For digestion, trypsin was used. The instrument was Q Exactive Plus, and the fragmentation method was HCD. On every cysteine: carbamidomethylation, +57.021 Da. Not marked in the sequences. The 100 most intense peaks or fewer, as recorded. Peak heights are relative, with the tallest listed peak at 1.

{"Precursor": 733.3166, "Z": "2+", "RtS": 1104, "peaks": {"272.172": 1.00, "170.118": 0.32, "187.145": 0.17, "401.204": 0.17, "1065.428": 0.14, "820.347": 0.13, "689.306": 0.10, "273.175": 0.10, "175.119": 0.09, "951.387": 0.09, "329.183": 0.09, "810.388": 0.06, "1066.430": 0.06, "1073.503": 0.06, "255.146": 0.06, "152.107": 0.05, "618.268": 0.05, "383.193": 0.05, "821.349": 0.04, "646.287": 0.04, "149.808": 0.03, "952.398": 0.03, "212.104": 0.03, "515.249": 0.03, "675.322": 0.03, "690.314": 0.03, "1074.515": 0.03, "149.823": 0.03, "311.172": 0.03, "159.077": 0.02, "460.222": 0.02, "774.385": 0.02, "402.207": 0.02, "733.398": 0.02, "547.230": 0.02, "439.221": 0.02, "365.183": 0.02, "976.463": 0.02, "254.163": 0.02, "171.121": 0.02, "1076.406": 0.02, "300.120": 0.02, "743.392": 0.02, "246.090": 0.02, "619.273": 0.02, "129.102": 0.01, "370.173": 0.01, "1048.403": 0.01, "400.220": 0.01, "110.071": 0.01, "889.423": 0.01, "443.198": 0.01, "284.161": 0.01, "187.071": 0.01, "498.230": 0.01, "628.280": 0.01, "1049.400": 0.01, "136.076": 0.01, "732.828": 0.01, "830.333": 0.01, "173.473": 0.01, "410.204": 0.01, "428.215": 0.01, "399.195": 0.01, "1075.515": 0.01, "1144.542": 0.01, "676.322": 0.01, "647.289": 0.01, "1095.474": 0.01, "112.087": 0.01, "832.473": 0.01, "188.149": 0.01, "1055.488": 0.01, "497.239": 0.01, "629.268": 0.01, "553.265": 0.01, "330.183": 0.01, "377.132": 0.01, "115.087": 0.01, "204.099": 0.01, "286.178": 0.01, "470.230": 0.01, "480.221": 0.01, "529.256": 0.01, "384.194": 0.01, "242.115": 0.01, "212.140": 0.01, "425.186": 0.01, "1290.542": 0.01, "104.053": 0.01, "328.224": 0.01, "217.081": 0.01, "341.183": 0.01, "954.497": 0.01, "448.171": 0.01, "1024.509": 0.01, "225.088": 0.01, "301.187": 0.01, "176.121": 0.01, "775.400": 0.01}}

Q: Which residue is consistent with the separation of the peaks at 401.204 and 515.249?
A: The step is 114.045; asparagine (N) has residue mass 114.043 and matches it.

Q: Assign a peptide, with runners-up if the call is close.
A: DAK(hib)NMMAACDPR (90%)

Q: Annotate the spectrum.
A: 272.172 is y2; 401.204 is b3; 1065.428 is y9; 820.347 is y7; 689.306 is y6; 273.175 is y2 13C; 175.119 is y1; 951.387 is y8; 329.183 is int. K(hib)N; 1066.430 is y9 13C; 255.146 is y2-NH3; 618.268 is y5; 383.193 is b3-H2O; 821.349 is y7 13C; 646.287 is b5; 952.398 is y8 13C; 515.249 is b4; 690.314 is y6 13C; 159.077 is a2; 460.222 is int. K(hib)NM; 402.207 is b3 13C; 547.230 is y4; 254.163 is y2-H2O; 246.090 is int. NM; 619.273 is y5 13C; 370.173 is y3-NH3; 1048.403 is y9-NH3; 400.220 is int. AK(hib)N; 187.071 is b2; 628.280 is b5-H2O; 1049.400 is y9-NH3 13C; 647.289 is b5 13C; 112.087 is R-NH3 immonium; 497.239 is b4-H2O; 629.268 is b5-NH3; 330.183 is int. K(hib)N 13C; 377.132 is int. NMM; 286.178 is int. AK(hib); 384.194 is b3-H2O 13C; 104.053 is M immonium; 448.171 is int. NMMA; 301.187 is int. K(hib)N-CO; 176.121 is y1 13C